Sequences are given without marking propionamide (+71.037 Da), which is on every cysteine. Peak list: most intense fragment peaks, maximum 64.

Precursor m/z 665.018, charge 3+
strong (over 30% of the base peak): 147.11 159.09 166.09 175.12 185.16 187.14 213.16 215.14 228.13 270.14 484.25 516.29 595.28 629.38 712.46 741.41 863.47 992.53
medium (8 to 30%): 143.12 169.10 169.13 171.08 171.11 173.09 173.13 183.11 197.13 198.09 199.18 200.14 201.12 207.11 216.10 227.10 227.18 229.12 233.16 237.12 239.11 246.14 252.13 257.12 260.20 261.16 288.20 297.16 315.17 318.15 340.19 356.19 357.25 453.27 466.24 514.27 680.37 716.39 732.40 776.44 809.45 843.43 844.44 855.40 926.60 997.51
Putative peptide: AGVQQPVYATIGSGIVNTAF, probability 90%
PTMs: none; Elemental formula: C90H141N23O28; Calculated monoisotopic mass: 1992.0316 Da; Intensity explained: 19%; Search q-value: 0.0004; Termini: one end was not made by the enzyme; Residues whose order the peaks leave open: A1-V3, P6-V7, A9-T18
Assigned peaks:
y1: 166.09
b3: 228.13
b5: 484.25
b7: 680.37
a3: 200.14
b10-H2O: 997.51
b5-H2O: 466.24
b4: 356.19
b8 iso1: 844.44
b8: 843.43
y2: 237.12

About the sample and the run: The sample was prepared from Homo sapiens. Proteins were proteolysed with trypsin. Acquisition: HCD on Q Exactive.